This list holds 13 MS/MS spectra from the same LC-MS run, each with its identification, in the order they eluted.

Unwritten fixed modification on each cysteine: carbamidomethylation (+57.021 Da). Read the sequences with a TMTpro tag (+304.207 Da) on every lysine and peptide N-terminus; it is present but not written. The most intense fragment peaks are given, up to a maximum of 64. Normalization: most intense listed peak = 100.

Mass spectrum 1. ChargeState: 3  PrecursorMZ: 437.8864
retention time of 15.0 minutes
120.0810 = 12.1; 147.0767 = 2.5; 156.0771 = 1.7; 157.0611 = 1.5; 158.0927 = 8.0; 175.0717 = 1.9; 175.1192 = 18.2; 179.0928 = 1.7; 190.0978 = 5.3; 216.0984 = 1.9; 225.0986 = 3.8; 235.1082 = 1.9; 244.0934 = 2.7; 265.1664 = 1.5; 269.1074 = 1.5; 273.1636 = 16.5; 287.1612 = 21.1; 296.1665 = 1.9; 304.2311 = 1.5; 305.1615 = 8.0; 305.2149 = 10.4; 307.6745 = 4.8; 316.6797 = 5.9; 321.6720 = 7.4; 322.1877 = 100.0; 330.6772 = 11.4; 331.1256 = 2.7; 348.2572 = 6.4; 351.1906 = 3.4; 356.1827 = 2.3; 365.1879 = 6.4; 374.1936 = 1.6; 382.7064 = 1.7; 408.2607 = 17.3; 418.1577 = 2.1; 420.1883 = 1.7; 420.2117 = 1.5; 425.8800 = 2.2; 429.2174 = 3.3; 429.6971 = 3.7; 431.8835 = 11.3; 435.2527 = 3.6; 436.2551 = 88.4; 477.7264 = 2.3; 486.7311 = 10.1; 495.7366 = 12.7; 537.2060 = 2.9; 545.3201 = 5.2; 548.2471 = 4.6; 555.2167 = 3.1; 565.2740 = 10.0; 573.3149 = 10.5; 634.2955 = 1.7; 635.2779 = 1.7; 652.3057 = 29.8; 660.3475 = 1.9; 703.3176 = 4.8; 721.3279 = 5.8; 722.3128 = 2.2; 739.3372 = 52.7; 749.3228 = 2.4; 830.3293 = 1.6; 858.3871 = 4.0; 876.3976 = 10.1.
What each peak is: y1 (175.1192) | y2 (322.1877) | y4 (565.2740) | y5 (652.3057) | y6 (739.3372) | y7 (876.3976) | b1 (436.2551) | b2 (573.3149) | b2^2 (287.1612) | b3 (660.3475) | b3^2 (330.6772) | b4^2 (374.1936) | b6^2 (495.7366) | y1-17 (158.0927) | y2-17 (305.1615) | y3-17 (420.1883) | y4-17 (548.2471) | y5-18 (634.2955) | y5-17 (635.2779) | y6-18 (721.3279) | y6-17 (722.3128) | y7-18 (858.3871) | y7-18^2 (429.6971) | b3-18^2 (321.6720) | b4-18^2 (365.1879) | b5-18^2 (429.2174) | b6-18^2 (486.7311) | a1 (408.2607) | a2 (545.3201) | parent-18^3 (431.8835) | int(SS-28) (147.0767) | int(SS-18) (157.0611) | int(SS) (175.0717) | int(SQ) (216.0984) | int(HS) (225.0986) | int(QD) (244.0934) | int(SQD) (331.1256) | int(SSQD) (418.1577) | immonium F (120.0810) | cleaved tag (305.2149)
Proposed peptide: MHSSQDFR
Chance of being right: 99%
Observed mass: 1310.637 Da

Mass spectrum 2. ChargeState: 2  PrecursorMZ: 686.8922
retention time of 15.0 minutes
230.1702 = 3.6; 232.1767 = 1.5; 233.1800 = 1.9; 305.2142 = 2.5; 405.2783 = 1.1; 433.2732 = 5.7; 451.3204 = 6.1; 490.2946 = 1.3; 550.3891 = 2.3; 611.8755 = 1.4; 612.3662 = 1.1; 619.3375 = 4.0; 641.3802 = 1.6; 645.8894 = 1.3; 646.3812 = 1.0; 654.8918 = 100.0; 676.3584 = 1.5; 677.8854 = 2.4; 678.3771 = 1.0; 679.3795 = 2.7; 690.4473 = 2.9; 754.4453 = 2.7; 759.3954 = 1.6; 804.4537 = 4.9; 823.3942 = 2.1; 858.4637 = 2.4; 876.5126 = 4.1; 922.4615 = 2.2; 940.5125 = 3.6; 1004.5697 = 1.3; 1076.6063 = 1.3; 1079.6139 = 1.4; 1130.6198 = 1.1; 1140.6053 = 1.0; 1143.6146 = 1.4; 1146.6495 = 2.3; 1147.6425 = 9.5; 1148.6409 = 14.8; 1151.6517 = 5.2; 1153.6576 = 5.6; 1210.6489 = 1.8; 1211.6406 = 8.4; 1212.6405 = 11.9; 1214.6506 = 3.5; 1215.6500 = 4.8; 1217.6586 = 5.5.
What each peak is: y1 (451.3204) | y2 (550.3891) | y4 (754.4453) | y6 (940.5125) | b1 (433.2732) | b2 (490.2946) | b3 (619.3375) | b4 (676.3584) | b5 (823.3942) | b6 (922.4615) | y4-64 (690.4473) | y6-64 (876.5126) | b5-64 (759.3954) | b6-64 (858.4637) | a1 (405.2783) | parent-64^2 (654.8918) | parent-18^2 (677.8854) | parent-17^2 (678.3771) | cleaved tag (305.2142)
Proposed peptide: QGEGM(ox)VK
Chance of being right: 90%
Observed mass: 1371.770 Da

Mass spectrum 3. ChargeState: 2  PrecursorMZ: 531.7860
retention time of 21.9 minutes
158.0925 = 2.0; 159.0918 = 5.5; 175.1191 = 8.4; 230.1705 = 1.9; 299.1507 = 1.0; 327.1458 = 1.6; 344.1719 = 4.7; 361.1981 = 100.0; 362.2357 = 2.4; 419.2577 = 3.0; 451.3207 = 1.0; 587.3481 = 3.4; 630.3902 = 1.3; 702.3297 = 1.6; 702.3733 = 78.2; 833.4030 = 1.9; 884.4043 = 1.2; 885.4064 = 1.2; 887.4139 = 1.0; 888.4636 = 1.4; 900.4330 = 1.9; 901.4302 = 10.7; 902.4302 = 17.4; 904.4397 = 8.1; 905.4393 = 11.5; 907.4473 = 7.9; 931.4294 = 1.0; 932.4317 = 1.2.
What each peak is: y1 (175.1191) | y2 (361.1981) | b1 (362.2357) | b2 (419.2577) | b4 (587.3481) | b5 (702.3733) | y1-17 (158.0925) | y2-17 (344.1719) | immonium W (159.0918)
Proposed peptide: GGPADWR
Chance of being right: 99%
Observed mass: 1061.557 Da

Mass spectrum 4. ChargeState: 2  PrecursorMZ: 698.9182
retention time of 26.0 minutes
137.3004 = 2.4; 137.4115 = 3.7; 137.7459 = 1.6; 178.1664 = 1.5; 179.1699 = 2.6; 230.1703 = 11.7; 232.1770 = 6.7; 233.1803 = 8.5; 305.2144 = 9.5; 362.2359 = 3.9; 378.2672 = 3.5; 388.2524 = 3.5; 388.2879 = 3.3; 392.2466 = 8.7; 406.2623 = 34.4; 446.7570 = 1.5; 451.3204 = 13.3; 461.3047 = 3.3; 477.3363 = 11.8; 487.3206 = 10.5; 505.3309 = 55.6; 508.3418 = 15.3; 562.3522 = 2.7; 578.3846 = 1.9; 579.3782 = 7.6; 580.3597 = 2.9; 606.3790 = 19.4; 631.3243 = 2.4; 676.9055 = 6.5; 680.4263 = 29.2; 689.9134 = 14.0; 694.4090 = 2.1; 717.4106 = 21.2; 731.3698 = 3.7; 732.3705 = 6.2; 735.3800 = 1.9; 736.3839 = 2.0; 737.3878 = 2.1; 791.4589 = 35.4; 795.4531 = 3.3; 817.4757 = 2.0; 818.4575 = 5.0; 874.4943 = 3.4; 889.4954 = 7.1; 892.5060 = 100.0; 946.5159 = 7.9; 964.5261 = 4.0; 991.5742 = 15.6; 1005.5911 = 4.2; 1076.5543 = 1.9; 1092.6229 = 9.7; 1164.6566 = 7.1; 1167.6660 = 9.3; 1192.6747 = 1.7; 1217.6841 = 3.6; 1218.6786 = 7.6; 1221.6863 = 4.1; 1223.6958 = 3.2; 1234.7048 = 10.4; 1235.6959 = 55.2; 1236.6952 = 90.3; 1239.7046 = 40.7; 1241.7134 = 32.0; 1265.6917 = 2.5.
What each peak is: y1 (451.3204) | y2 (508.3418) | y3 (579.3782) | y4 (680.4263) | y5 (795.4531) | y6 (892.5060) | y6^2 (446.7570) | y7 (991.5742) | b1 (406.2623) | b2 (505.3309) | b4 (717.4106) | b5 (818.4575) | b6 (889.4954) | b7 (946.5159) | y3-17 (562.3522) | y6-18 (874.4943) | b2-18 (487.3206) | a1 (378.2672) | a2 (477.3363) | parent-18^2 (689.9134) | cleaved tag (305.2144)
Proposed peptide: TVPDTAGK
Chance of being right: 99%
Observed mass: 1395.822 Da

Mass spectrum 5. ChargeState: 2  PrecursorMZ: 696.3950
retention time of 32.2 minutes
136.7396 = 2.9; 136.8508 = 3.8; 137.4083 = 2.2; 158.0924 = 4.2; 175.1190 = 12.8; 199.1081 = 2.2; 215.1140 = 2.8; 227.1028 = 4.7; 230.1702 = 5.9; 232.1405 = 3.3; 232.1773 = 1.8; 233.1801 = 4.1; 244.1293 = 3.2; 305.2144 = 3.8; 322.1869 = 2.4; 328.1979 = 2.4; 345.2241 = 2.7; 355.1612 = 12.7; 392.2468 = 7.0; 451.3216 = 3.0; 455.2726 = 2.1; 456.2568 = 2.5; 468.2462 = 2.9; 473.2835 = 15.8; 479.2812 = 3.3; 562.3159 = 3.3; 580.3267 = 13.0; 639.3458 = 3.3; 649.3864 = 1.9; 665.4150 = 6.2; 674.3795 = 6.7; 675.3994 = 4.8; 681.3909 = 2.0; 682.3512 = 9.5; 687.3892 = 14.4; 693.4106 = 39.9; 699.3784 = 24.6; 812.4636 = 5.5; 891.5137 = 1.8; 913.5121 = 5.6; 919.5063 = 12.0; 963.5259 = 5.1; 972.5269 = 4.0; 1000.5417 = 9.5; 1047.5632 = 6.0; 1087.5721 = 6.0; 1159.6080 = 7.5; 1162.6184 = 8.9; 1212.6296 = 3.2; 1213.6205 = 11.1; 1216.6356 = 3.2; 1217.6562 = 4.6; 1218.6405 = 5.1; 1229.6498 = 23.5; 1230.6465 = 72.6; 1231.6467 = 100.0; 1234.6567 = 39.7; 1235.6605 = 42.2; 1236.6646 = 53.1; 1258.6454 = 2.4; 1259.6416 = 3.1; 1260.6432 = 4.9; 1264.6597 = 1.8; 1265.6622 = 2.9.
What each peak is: y1 (175.1190) | y2 (232.1405) | y3 (345.2241) | y4 (473.2835) | y6 (699.3784) | y7 (812.4636) | y8 (913.5121) | y9 (1000.5417) | b1 (392.2468) | b2 (479.2812) | b3 (580.3267) | b4 (693.4106) | b6 (919.5063) | b7 (1047.5632) | y1-17 (158.0924) | y2-17 (215.1140) | y3-17 (328.1979) | y4-18 (455.2726) | y4-17 (456.2568) | y6-17 (682.3512) | b3-18 (562.3159) | b4-18 (675.3994) | a4 (665.4150) | a6 (891.5137) | parent-18^2 (687.3892) | int(PEQ) (355.1612) | int(IPEQ) (468.2462) | cleaved tag (305.2144)
Proposed peptide: SSTIPEQLGR
Chance of being right: 99%
Observed mass: 1390.775 Da

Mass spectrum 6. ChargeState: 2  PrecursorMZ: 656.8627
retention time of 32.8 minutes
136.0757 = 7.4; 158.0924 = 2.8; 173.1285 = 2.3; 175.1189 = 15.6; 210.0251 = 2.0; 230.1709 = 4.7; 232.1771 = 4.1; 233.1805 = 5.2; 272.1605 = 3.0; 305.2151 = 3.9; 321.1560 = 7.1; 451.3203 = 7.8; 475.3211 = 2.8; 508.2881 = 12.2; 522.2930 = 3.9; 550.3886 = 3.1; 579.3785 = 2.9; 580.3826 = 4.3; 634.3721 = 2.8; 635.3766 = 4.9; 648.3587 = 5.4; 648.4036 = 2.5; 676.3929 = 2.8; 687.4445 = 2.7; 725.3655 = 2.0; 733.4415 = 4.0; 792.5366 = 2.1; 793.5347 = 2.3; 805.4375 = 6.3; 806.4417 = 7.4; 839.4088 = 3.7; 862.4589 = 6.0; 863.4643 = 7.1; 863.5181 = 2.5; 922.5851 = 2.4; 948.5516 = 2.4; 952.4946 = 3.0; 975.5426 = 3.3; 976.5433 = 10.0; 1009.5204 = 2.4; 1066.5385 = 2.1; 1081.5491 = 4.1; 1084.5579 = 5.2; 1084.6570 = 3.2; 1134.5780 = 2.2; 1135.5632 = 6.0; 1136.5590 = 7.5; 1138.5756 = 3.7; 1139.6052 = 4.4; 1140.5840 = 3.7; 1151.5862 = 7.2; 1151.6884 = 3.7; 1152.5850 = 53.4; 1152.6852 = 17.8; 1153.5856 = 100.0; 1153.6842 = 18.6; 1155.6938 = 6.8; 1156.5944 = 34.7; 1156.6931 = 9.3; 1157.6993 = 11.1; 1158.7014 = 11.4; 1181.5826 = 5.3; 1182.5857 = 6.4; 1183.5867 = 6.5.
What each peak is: y1 (175.1189) | y4 (508.2881) | b2 (475.3211) | b4 (676.3929) | b5 (805.4375) | b6 (862.4589) | b7 (975.5426) | y1-17 (158.0924) | y2-17 (321.1560) | a4 (648.4036) | immonium Y (136.0757) | cleaved tag (305.2151)
Proposed peptide: GLNSEGLYR
Chance of being right: 90%
Observed mass: 1311.711 Da

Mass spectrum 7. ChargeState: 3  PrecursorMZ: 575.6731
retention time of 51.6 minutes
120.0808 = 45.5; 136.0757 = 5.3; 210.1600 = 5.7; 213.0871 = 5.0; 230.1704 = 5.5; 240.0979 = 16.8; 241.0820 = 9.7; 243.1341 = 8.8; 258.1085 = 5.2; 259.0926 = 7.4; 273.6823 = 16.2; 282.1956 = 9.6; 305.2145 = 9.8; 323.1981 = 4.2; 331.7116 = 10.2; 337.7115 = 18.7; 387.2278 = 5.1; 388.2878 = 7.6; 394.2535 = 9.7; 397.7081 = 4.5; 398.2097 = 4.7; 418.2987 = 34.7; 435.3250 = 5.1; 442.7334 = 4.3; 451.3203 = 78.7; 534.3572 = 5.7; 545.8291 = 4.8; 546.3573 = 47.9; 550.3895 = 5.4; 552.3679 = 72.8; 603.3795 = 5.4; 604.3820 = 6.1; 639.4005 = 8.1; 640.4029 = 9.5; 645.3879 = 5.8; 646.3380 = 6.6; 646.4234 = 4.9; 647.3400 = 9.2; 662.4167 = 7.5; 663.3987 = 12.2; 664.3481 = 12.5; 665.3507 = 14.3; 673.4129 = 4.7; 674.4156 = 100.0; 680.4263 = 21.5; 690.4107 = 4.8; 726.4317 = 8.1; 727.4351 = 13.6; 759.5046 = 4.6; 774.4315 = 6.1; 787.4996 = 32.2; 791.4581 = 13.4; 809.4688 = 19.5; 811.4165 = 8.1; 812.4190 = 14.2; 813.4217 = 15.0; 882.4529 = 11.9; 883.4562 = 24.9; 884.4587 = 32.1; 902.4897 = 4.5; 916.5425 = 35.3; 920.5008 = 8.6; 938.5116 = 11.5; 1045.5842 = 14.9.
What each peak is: y1 (451.3203) | y2 (552.3679) | y3 (680.4263) | y4 (809.4688) | y5 (938.5116) | b1 (418.2987) | b2 (546.3573) | b3 (674.4156) | b4 (787.4996) | b5 (916.5425) | b6 (1045.5842) | y2-18 (534.3572) | y3-18 (662.4167) | y3-17 (663.3987) | y3-18^2 (331.7116) | y4-18 (791.4581) | y5-18 (920.5008) | a3 (646.4234) | a4 (759.5046) | int(EQ-18) (240.0979) | int(EE-18) (241.0820) | int(LE) (243.1341) | int(EQ) (258.1085) | int(EE) (259.0926) | cleaved tag (305.2145)
Proposed peptide: LQQLEEQTK
Chance of being right: 99%
Observed mass: 1723.997 Da

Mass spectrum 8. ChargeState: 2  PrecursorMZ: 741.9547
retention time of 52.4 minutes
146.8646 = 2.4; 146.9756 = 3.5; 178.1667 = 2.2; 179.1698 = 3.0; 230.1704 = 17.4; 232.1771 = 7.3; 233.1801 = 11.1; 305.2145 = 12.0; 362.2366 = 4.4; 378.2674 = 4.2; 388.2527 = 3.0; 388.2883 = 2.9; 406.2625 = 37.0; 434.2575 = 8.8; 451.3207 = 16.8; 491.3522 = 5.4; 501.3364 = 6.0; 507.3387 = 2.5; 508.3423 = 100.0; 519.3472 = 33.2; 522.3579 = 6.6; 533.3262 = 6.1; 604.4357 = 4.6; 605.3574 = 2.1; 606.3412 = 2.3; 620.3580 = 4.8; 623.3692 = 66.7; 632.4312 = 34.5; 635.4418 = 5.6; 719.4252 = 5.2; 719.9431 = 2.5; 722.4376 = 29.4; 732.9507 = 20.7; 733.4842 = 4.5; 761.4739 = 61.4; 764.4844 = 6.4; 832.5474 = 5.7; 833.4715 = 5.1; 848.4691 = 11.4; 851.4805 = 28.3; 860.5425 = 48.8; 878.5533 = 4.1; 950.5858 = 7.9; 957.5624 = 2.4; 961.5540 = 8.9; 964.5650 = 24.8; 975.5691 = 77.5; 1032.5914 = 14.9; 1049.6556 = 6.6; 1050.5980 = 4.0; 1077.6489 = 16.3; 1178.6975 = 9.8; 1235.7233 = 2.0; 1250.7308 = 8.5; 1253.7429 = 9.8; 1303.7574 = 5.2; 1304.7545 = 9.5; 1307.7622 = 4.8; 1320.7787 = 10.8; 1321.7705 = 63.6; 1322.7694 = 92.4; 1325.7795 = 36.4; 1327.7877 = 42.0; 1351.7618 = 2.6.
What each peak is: y1 (451.3207) | y2 (522.3579) | y3 (635.4418) | y4 (764.4844) | y6 (950.5858) | y7 (1049.6556) | b1 (434.2575) | b2 (533.3262) | b3 (620.3580) | b4 (719.4252) | b5 (848.4691) | b6 (961.5540) | b7 (1032.5914) | a1 (406.2625) | parent-18^2 (732.9507) | cleaved tag (305.2145)
Proposed peptide: EVSVELAK
Chance of being right: 99%
Observed mass: 1481.895 Da

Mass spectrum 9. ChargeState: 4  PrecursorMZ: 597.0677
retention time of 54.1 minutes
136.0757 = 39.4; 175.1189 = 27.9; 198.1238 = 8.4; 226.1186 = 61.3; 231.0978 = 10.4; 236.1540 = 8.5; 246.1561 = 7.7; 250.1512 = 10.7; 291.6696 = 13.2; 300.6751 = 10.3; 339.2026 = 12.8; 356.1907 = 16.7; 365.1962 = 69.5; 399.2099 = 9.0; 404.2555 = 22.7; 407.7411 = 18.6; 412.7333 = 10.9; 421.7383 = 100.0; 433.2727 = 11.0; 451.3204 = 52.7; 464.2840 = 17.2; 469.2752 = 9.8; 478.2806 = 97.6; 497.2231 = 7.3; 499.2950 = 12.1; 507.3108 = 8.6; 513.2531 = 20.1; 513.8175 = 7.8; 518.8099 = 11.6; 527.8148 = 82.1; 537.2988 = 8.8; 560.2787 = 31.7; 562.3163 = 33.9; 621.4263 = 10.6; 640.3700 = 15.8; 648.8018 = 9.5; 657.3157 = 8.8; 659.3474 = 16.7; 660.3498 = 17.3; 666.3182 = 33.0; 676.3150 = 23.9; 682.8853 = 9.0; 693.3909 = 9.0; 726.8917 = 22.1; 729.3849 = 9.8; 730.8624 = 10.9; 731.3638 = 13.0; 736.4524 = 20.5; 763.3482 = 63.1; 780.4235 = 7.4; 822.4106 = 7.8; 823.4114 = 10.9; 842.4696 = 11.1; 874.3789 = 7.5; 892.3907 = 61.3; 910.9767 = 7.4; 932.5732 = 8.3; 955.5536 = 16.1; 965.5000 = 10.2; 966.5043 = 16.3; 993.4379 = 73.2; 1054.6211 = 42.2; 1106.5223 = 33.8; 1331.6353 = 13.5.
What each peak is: y1 (175.1189) | y3 (399.2099) | y4 (513.2531) | y5 (676.3150) | y6 (763.3482) | y7 (892.3907) | y8 (993.4379) | y8^2 (497.2231) | y9 (1106.5223) | y11 (1331.6353) | y11^2 (666.3182) | b2 (499.2950) | b2^2 (250.1512) | b3^2 (300.6751) | b4 (729.3849) | b4^2 (365.1962) | b5 (842.4696) | b5^2 (421.7383) | b6 (955.5536) | b6^2 (478.2806) | b7 (1054.6211) | b7^2 (527.8148) | b9^2 (640.3700) | y7-18 (874.3789) | y11-18^2 (657.3157) | b3-18^2 (291.6696) | b4-18^2 (356.1907) | b5-18^2 (412.7333) | b6-18^2 (469.2752) | b7-18^2 (518.8099) | int(PQ-28) (198.1238) | int(PQ) (226.1186) | int(TE) (231.0978) | int(PQL) (339.2026) | immonium Y (136.0757)
Proposed peptide: GHTEIIVPQLTESYNSHR
Chance of being right: 99%
Observed mass: 2384.242 Da

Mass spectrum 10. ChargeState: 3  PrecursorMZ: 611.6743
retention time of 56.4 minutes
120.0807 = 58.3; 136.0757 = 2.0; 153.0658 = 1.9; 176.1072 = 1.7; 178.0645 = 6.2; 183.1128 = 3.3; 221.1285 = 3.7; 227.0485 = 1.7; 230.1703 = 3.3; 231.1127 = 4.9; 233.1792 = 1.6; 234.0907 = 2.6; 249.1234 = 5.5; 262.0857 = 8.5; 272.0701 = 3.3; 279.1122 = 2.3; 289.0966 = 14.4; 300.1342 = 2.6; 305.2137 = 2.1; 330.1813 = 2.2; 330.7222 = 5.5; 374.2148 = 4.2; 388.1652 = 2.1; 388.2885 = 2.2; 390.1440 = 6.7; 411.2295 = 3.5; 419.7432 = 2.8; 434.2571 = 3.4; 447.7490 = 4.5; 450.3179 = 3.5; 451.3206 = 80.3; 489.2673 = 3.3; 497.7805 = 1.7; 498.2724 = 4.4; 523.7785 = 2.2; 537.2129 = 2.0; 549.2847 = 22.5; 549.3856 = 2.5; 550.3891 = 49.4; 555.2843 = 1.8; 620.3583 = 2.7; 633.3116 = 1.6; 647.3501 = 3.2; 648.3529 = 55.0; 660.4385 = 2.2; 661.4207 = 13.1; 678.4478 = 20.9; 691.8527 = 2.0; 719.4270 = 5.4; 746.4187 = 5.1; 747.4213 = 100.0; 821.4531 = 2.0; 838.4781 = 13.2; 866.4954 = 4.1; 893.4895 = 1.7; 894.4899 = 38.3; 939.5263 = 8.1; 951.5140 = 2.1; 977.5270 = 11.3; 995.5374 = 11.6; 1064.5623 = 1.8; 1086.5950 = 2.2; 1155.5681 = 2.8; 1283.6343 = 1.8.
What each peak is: y1 (451.3206) | y2 (550.3891) | y3 (678.4478) | y4 (838.4781) | y4^2 (419.7432) | y5 (939.5263) | y6 (1086.5950) | b1 (434.2571) | b2 (549.2847) | b3 (648.3529) | b4 (747.4213) | b5 (894.4899) | b6 (995.5374) | b7 (1155.5681) | b8 (1283.6343) | y3-18 (660.4385) | y3-17 (661.4207) | y4-17 (821.4531) | y4-17^2 (411.2295) | b6-18 (977.5270) | a3 (620.3583) | a4 (719.4270) | a5 (866.4954) | int(FT-28) (221.1285) | int(FT-18) (231.1127) | int(TC-28) (234.0907) | int(FT) (249.1234) | int(TC) (262.0857) | int(CQ) (289.0966) | int(CQV) (388.1652) | int(TCQ) (390.1440) | int(FTCQ) (537.2129) | immonium F (120.0807) | cleaved tag (305.2137)
Proposed peptide: EDVVFTCQVK
Chance of being right: 99%
Observed mass: 1832.001 Da

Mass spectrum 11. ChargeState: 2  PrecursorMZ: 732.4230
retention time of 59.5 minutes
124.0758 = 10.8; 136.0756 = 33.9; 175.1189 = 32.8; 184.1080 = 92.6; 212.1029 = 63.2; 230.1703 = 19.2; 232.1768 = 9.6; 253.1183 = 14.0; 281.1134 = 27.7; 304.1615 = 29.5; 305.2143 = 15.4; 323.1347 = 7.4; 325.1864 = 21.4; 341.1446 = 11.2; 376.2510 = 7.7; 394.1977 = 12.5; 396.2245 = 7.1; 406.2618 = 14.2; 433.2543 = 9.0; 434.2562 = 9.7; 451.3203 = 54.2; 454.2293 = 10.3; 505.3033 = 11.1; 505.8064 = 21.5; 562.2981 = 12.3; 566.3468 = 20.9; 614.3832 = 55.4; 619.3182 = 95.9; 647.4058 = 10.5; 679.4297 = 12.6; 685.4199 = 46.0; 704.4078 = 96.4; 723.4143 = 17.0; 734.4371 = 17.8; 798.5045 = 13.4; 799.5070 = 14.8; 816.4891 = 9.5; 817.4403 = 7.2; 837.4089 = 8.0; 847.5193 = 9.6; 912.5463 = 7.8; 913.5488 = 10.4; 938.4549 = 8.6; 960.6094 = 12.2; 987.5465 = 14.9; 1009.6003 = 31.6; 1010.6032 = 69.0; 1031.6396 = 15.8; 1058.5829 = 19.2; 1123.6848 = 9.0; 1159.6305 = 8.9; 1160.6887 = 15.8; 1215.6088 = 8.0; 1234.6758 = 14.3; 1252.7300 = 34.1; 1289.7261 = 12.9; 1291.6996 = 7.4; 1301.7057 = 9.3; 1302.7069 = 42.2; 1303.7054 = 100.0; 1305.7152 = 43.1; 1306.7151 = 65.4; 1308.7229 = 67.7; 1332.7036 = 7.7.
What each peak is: y1 (175.1189) | y2 (304.1615) | y7 (817.4403) | y9 (987.5465) | y10 (1058.5829) | b1 (406.2618) | b4 (647.4058) | b5 (734.4371) | b6 (847.5193) | b7 (960.6094) | b8 (1031.6396) | b9 (1160.6887) | b10 (1289.7261) | parent-18^2 (723.4143) | cleaved tag (305.2143)
Proposed peptide: TAGLSLLAEER
Chance of being right: 90%
Observed mass: 1462.831 Da

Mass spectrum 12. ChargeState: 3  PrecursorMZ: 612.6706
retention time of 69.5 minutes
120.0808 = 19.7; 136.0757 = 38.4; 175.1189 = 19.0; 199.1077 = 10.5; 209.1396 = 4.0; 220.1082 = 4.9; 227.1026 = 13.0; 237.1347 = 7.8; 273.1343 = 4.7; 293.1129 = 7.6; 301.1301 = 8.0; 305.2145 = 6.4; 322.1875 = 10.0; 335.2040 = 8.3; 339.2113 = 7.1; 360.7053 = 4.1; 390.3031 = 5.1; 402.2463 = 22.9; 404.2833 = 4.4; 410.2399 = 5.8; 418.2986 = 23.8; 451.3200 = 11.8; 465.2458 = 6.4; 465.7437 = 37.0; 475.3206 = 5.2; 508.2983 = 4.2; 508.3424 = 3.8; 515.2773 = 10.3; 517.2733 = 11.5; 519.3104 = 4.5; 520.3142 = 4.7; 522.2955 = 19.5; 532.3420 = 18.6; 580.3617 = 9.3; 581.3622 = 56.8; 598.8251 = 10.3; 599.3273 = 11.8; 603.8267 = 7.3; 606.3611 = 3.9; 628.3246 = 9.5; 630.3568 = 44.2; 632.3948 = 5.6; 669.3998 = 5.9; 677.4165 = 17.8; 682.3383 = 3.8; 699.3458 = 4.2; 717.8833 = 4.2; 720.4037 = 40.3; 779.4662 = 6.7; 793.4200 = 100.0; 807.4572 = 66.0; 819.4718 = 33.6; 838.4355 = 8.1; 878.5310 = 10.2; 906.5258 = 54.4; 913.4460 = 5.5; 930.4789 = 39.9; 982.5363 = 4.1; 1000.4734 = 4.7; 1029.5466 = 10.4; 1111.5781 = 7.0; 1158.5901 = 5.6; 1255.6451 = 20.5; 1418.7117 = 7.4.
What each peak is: y1 (175.1189) | y3 (402.2463) | y4 (517.2733) | y5 (630.3568) | y6 (793.4200) | y7 (930.4789) | y7^2 (465.7437) | y8 (1029.5466) | y8^2 (515.2773) | y9 (1158.5901) | y10 (1255.6451) | y10^2 (628.3246) | y11 (1418.7117) | b1 (418.2986) | b2 (581.3622) | b4 (807.4572) | b5 (906.5258) | b6^2 (522.2955) | b7^2 (603.8267) | b9^2 (717.8833) | y7-17 (913.4460) | a1 (390.3031) | a4 (779.4662) | a5 (878.5310) | int(PE-28) (199.1077) | int(VH-28) (209.1396) | int(PE) (227.1026) | int(VH) (237.1347) | int(HY-28) (273.1343) | int(HY) (301.1301) | immonium Y (136.0757) | cleaved tag (305.2145)
Proposed peptide: LYPEVHYLDNIR
Chance of being right: 99%
Observed mass: 1834.990 Da

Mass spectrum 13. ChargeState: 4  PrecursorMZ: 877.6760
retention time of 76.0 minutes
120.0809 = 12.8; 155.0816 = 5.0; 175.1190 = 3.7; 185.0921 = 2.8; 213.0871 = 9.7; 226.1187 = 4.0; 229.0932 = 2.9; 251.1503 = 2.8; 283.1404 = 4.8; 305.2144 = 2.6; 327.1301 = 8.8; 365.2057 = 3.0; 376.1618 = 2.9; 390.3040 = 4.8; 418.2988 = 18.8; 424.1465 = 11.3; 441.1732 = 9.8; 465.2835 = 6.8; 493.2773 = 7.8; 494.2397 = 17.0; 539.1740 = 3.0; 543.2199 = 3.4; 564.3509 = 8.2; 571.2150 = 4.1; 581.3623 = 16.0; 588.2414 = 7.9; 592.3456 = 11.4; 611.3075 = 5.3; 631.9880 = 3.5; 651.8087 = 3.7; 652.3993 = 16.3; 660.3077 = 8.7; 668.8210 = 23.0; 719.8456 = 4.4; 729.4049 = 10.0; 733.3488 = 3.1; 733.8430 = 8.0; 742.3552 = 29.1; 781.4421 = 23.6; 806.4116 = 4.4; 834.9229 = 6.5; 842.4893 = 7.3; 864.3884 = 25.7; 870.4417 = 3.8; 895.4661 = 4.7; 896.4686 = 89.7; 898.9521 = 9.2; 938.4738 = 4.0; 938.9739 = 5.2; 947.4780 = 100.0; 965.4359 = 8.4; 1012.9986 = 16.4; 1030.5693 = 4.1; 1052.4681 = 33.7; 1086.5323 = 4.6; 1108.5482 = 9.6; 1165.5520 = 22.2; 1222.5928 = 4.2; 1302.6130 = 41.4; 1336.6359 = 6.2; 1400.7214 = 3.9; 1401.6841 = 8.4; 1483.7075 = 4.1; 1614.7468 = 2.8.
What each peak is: y1 (175.1190) | y4 (494.2397) | y8 (864.3884) | y9 (965.4359) | y10 (1052.4681) | y11 (1165.5520) | y12 (1302.6130) | y12^2 (651.8087) | y13 (1401.6841) | y15^2 (806.4116) | y16^2 (834.9229) | y17^2 (870.4417) | y18^2 (898.9521) | y19^2 (947.4780) | y19^3 (631.9880) | y20^2 (1012.9986) | y21^2 (1086.5323) | b1 (418.2988) | b2 (581.3623) | b3 (652.3993) | b4 (781.4421) | b5 (896.4686) | b7 (1108.5482) | b8 (1222.5928) | b9 (1336.6359) | b10 (1483.7075) | b11 (1614.7468) | y19-18^2 (938.4738) | y19-17^2 (938.9739) | a1 (390.3040) | int(PG) (155.0816) | int(PS) (185.0921) | int(DP) (213.0871) | int(PGA) (226.1187) | int(NN) (229.0932) | int(HL) (251.1503) | int(PGAG) (283.1404) | int(PDN) (327.1301) | int(NNF) (376.1618) | int(PDNN) (441.1732) | int(PGAGPL) (493.2773) | int(PDNNF) (588.2414) | immonium F (120.0809) | cleaved tag (305.2144)
Proposed peptide: IYAEDPDNNFMPGAGPLVHLSTPSADMSTR
Chance of being right: 99%
Observed mass: 3506.675 Da

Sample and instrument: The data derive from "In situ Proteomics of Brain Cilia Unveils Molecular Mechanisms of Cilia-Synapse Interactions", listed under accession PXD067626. The origin of the sample is Mus musculus. Conditions of this sample: extract: streptavidin-enriched biotinylated proteins; fraction: fraction 5. The protease used was trypsin. The peptide ions were fragmented by HCD.